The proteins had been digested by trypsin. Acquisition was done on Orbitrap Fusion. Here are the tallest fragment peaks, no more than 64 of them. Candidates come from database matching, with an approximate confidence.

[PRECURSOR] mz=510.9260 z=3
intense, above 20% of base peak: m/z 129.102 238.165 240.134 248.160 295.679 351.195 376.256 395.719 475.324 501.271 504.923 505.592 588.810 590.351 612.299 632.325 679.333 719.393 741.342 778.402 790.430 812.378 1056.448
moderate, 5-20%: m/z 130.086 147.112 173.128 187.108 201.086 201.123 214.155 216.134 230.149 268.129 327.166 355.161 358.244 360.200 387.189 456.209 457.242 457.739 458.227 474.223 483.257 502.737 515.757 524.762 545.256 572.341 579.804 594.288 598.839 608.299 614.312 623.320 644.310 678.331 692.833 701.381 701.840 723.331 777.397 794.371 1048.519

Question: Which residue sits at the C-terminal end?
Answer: The residue is lysine (K).

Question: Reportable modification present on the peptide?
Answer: Yes, report cyclisation to pyroglutamate on the N-terminus.

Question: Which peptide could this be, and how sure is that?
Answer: [Gln->pyro-Glu]-QGVSKEEAEDVKTK - 0.99

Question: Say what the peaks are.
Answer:
y1: 147.112
y2: 248.160
y3: 376.256
y4: 475.324
y4²⁺: 238.165
y5: 590.351
y5²⁺: 295.679
y6: 719.393
y6²⁺: 360.200
y7: 790.430
y7²⁺: 395.719
y9: 1048.519
y9²⁺: 524.762
y10²⁺: 588.810
y11²⁺: 632.325
b3: 268.129
b4: 355.161
b5: 483.257
b6: 612.299
b7: 741.342
b8: 812.378
b10: 1056.448
b13²⁺: 692.833
y1-H2O: 129.102
y1-NH3: 130.086
y2-H2O: 230.149
y3-H2O: 358.244
y5-H2O: 572.341
y6-H2O: 701.381
y6-H2O²⁺: 351.195
y9-H2O²⁺: 515.757
y10-H2O²⁺: 579.804
y11-H2O²⁺: 623.320
b6-H2O: 594.288
b7-H2O: 723.331
b8-H2O: 794.371
a3: 240.134
a4: 327.166
precursor-H2O³⁺: 504.923
internal VS: 187.108
internal EA: 201.086
internal SK: 216.134
internal KEE: 387.189
internal KEEA: 458.227